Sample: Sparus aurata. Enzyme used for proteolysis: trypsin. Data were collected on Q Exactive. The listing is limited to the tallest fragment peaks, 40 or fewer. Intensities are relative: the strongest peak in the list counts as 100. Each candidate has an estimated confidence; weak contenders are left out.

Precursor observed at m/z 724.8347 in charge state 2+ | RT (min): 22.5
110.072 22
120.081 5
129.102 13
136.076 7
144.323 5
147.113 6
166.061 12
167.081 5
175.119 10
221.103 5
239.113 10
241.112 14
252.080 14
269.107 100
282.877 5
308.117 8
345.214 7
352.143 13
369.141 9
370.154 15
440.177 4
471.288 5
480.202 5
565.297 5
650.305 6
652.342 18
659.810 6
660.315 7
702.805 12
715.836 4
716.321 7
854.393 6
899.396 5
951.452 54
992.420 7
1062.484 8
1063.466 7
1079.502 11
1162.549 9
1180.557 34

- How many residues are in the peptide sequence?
  Residues: 12.

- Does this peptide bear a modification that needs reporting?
  No, none.

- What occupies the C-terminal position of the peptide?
  The residue is arginine (R).

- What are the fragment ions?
  b2 (269.11), y8 (951.45), y10 (1180.56), immonium H (110.07), y5 (652.34), b3 (370.15), a2 (241.11), b3-H2O (352.14), y9 (1079.50), int(HT) (239.11), y1 (175.12), y10-H2O (1162.55), y9-NH3 (1062.48), precursor-NH3++ (716.32), y11-H2O++ (650.31), y7 (854.39), b4-H2O (480.20), immonium F (120.08), int(HT-H2O) (221.10)

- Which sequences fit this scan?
  MHTQPSDTFQTR
Confidence: confident

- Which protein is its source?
  GTP:AMP phosphotransferase AK3, mitochondrial (AK4, A0A671VDT3), residues 213 to 224.

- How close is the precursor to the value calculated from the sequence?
  The computed m/z is 724.8330; the error is therefore +2.4 ppm.